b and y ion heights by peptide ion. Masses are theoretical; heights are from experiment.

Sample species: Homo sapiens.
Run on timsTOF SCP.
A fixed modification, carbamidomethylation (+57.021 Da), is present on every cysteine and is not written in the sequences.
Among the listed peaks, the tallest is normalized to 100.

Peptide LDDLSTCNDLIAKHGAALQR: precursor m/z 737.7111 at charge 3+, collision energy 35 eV
229.118 <100> [b2]
344.145 <61> [b3]
457.229 <71> [b4]
544.261 <83> [b5]
703.897 <28> [y13^2+]
834.436 <91> [y15^2+]
877.952 <55> [y16^2+]
934.494 <70> [y17^2+]
992.007 <33> [y18^2+]

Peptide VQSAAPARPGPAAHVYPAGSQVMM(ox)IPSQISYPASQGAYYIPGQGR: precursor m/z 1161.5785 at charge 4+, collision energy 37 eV
232.140 <45> [y2]
417.220 <45> [y4]
514.273 <100> [y5]
625.330 <49> [b7]
627.357 <67> [y6]
732.865 <63> [y14^2+]
790.421 <29> [y7]
814.397 <29> [y15^2+]
857.913 <52> [y16^2+]
943.487 <55> [b20^2+]
953.484 <44> [y8]
1057.051 <28> [b22^2+]
1070.526 <52> [y20^2+]
1081.542 <22> [y10]
1174.633 <35> [b13]
1252.630 <34> [b25^2+]
1464.723 <18> [y14]
1590.292 <29> [b31^2+]

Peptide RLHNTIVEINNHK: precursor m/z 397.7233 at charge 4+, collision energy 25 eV
261.151 <10> [b4^2+]
284.172 <41> [y2]
311.675 <77> [b5^2+]
313.174 <30> [y5^2+]
368.217 <34> [b6^2+]
398.215 <44> [y3]
407.251 <100> [b3]
417.751 <50> [b7^2+]
482.272 <21> [b8^2+]
512.258 <60> [y4]
521.294 <74> [b4]
534.296 <35> [y9^2+]
591.317 <20> [y10^2+]
622.342 <69> [b5]
625.342 <39> [y5]
735.426 <46> [b6]
754.384 <10> [y6]
834.494 <19> [b7]
853.453 <19> [y7]
963.537 <27> [b8]

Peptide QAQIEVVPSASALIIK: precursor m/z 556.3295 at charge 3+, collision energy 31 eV
260.197 <27> [y2]
328.162 <23> [b3]
441.246 <26> [b4]
450.282 <100> [y9^2+]
486.365 <17> [y4]
557.402 <28> [y5]
570.288 <2> [b5]
644.434 <17> [y6]
669.357 <41> [b6]
715.471 <14> [y7]
768.425 <7> [b7]
802.503 <37> [y8]
899.556 <3> [y9]
1226.735 <2> [y12]

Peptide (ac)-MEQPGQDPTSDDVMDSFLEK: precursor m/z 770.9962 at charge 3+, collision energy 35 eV
303.101 <67> [b2]
389.239 <42> [y3]
431.159 <36> [b3]
435.207 <100> [y7^2+]
536.308 <55> [y4]
585.234 <44> [b5]
623.340 <26> [y5]
713.292 <45> [b6]
738.367 <46> [y6]
742.335 <70> [y13^2+]
799.848 <86> [y14^2+]
828.319 <65> [b7]
869.407 <53> [y7]
940.915 <51> [y17^2+]
968.476 <40> [y8]
1083.503 <42> [y9]
1285.562 <42> [y11]

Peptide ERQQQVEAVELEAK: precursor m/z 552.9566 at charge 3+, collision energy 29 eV
218.150 <19> [y2]
271.638 <50> [b4^2+]
286.151 <46> [b2]
335.667 <38> [b5^2+]
344.697 <58> [y6^2+]
347.193 <35> [y3]
385.201 <65> [b6^2+]
414.210 <46> [b3]
444.737 <38> [y8^2+]
449.723 <28> [b7^2+]
460.277 <89> [y4]
485.241 <40> [b8^2+]
542.268 <100> [b4]
589.319 <96> [y5]
599.297 <47> [b10^2+]
622.330 <30> [y11^2+]
670.327 <85> [b5]
688.388 <96> [y6]
759.425 <62> [y7]
769.395 <50> [b6]
888.467 <54> [y8]
898.438 <18> [b7]
969.475 <15> [b8]
987.536 <22> [y9]
1068.543 <13> [b9]

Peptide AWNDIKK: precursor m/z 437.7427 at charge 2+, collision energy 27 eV
258.124 <15> [b2]
275.208 <17> [y2]
372.167 <22> [b3]
388.292 <33> [y3]
487.194 <9> [b4]
503.319 <30> [y4]
600.278 <18> [b5]
617.362 <100> [y5]
803.441 <14> [y6]

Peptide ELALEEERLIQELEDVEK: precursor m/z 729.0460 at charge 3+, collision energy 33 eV
427.255 <100> [b4]
619.293 <50> [y5]
732.377 <49> [y6]
879.941 <44> [y14^2+]
972.002 <74> [y16^2+]
989.479 <19> [y8]

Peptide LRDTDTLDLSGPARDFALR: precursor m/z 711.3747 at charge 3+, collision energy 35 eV
270.192 <57> [b2]
288.203 <49> [y2]
506.309 <56> [y4]
601.294 <53> [b5]
601.836 <100> [y11^2+]
702.342 <29> [b6]
756.394 <35> [b14^2+]
777.437 <41> [y6]
813.908 <49> [b15^2+]
874.452 <96> [y16^2+]
930.453 <38> [b8]
979.503 <58> [b18^2+]

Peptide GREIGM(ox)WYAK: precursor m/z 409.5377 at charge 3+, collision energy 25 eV
381.213 <92> [y3]
456.257 <54> [b4]
513.278 <63> [b5]
567.293 <100> [y4]
660.313 <59> [b6]

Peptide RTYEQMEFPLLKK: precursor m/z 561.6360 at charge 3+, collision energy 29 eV
421.219 <100> [b3]
501.376 <55> [y4]
550.262 <24> [b4]
598.429 <80> [y5]
678.321 <68> [b5]
745.497 <62> [y6]

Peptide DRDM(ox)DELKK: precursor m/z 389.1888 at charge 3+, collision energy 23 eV
275.208 <41> [y2]
316.684 <49> [y5^2+]
325.116 <50> [b5^2+]
387.162 <71> [b3]
388.292 <100> [y3]
390.202 <25> [y6^2+]
447.715 <61> [y7^2+]
510.227 <45> [b8^2+]
517.334 <18> [y4]
534.198 <26> [b4]
632.361 <23> [y5]
649.225 <64> [b5]
778.267 <39> [b6]
891.351 <49> [b7]

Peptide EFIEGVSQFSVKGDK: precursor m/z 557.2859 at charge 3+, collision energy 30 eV
277.118 <77> [b2]
319.161 <100> [y3]
390.202 <19> [b3]
447.256 <10> [y4]
454.745 <43> [y8^2+]
498.261 <47> [y9^2+]
519.245 <34> [b4]
546.325 <25> [y5]
547.796 <59> [y10^2+]
576.266 <51> [b5]
576.306 <48> [y11^2+]
633.357 <46> [y6]
640.828 <32> [y12^2+]
675.335 <35> [b6]
697.370 <33> [y13^2+]
780.425 <27> [y7]
908.484 <18> [y8]
995.516 <25> [y9]
1094.584 <25> [y10]
1124.526 <14> [b10]
1151.605 <37> [y11]

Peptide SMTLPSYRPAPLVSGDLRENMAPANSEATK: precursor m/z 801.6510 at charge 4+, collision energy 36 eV
320.127 <34> [b3]
530.264 <10> [b5]
649.315 <100> [y6]
766.380 <93> [y14^2+]
817.405 <72> [y8]
895.921 <84> [y17^2+]
1134.568 <66> [y22^2+]
1194.096 <48> [b22^2+]